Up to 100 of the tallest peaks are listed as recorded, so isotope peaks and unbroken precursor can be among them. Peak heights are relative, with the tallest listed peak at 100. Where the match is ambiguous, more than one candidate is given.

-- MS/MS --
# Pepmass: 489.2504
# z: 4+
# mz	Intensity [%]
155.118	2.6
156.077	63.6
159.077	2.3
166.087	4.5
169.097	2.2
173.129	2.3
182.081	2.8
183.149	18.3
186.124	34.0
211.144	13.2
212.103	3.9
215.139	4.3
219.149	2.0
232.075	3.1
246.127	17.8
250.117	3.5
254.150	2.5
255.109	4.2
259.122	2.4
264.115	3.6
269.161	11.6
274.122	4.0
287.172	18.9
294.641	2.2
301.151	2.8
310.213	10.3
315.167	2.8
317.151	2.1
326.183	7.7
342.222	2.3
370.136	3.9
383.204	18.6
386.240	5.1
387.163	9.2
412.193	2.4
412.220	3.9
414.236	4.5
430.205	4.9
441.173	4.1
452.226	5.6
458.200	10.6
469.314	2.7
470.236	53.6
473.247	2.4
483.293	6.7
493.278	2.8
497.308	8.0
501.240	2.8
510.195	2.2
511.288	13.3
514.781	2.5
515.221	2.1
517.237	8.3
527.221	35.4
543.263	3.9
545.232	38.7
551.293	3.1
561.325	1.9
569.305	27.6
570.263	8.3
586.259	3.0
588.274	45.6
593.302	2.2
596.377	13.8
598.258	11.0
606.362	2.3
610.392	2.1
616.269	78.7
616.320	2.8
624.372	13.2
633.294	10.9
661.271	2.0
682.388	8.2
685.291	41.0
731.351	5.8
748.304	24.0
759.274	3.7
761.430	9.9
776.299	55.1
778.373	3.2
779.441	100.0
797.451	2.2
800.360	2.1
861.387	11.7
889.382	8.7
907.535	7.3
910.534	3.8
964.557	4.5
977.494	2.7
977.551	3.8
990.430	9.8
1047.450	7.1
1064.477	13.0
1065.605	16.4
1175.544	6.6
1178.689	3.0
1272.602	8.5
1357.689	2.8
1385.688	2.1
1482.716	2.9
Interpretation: DRDASAC[Carbamidomethyl]ITGKPIVSGGIH 0.99
Molecular formula: C81H136N26O28S
Theoretical neutral mass: 1952.9738 Da
Precursor mass error: -0.7 ppm
Backbone bonds with an ion: 16 of 18
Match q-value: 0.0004
Organism: Caenorhabditis elegans
Peptide ends: one end was not made by the enzyme
Order taken from the database: D1-D3
What each peak is: 779.441 is y8, 616.269 is b6, 156.077 is y1, 776.299 is b7, 470.236 is y5, 588.274 is b11²⁺, 545.232 is b5, 527.221 is b5-H2O, 186.124 is internal GK, 569.305 is y6, 748.304 is a7, 287.172 is internal TGK, 383.204 is y4, 183.149 is internal PI-CO, 246.127 is internal C[Carbamidomethyl]I-CO, 1065.605 is y11, 511.288 is internal PIVSGG, 211.144 is internal PI, 861.387 is a8, 269.161 is y2, 598.258 is b6-H2O, 458.200 is b4, 310.213 is internal PIV, 761.430 is y8-H2O, 990.430 is b9, 387.163 is b3, 889.382 is b8, 1272.602 is b12, 517.237 is a5, 682.388 is y7, 326.183 is y3, 907.535 is y9, 1047.450 is b10, 1175.544 is b11, 452.226 is y5-H2O, 430.205 is a4, 964.557 is y10, 215.139 is internal IT, 255.109 is b2-NH3, 441.173 is b4-NH3, 274.122 is internal C[Carbamidomethyl]I, 370.136 is b3-NH3, 759.274 is b7-NH3, 264.115 is b5-H2O²⁺, 232.075 is internal AC[Carbamidomethyl], 551.293 is y6-H2O, 1178.689 is y12, 315.167 is internal SGGI, 1357.689 is a13, 301.151 is internal VSGG, 977.494 is p²⁺, 159.077 is internal AS, 515.221 is b10-H2O²⁺, 1385.688 is b13

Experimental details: The sample derives from Caenorhabditis elegans. Digest: chymotrypsin.